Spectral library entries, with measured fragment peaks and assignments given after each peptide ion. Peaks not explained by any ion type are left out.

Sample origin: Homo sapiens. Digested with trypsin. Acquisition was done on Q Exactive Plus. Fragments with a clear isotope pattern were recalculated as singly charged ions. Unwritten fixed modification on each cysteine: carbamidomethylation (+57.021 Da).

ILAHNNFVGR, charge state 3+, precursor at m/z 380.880
110.071 | 46 "Imm-H" / 120.081 | 38 "Imm-F" / 175.119 | 32 "y1+" / 199.180 | 33 "a2+" / 232.140 | 23 "y2+"
322.185 | 10 "internal-LAH" / 331.209 | 25 "y3+" / 449.219 | 10 "y8-NH3++" / 478.272 | 8 "y4+" / 592.318 | 10 "y5+"
706.361 | 55 "y6+" / 826.390 | 12 "y7-NH3+" / 843.420 | 100 "y7+" / 914.458 | 75 "y8+" / 1010.511 | 17 "y9-NH3+"
1027.542 | 69 "y9+"
Certainty: confident

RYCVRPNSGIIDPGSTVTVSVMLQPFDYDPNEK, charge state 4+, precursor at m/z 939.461
104.054 | 2 "Imm-M" / 217.136 | 3 "internal-ML-CO" / 242.150 | 3 "internal-LQ" / 245.131 | 2 "internal-ML" / 360.158 | 2 "internal-PFD"
373.190 | 2 "internal-MLQ" / 487.252 | 23 "y4+" / 602.276 | 5 "y5+" / 617.772 | 3 "y10-H2O++" / 638.245 | 4 "internal-PFDYD"
658.846 | 3 "b11++" / 765.340 | 2 "y6+" / 793.392 | 3 "b14++" / 827.908 | 3 "b15-H2O++" / 880.363 | 2 "y7+"
978.503 | 11 "b18-H2O++" / 1027.426 | 2 "y8+" / 1037.022 | 6 "b19++" / 1071.545 | 15 "b20-H2O++" / 1124.490 | 100 "y9+"
1235.524 | 14 "y10-NH3+" / 1252.156 | 4 "b23++" / 1252.550 | 4 "y10+" / 1365.627 | 10 "y11+" / 1431.718 | 43 "b12+"
1496.668 | 11 "y12+" / 1585.794 | 2 "b14+" / 1672.823 | 12 "b15+" / 1755.862 | 29 "b16-H2O+" / 1773.869 | 19 "b16+"
1854.933 | 33 "b17-H2O+" / 1872.942 | 39 "b17+" / 1955.980 | 33 "b18-H2O+" / 1973.987 | 42 "b18+" / 2055.046 | 39 "b19-H2O+"
2142.076 | 24 "b20-H2O+" / 2160.092 | 22 "b20+" / 2231.146 | 2 "a21+" / 2241.143 | 18 "b21-H2O+" / 2259.156 | 27 "b21+"
2390.196 | 34 "b22+"
Certainty: confident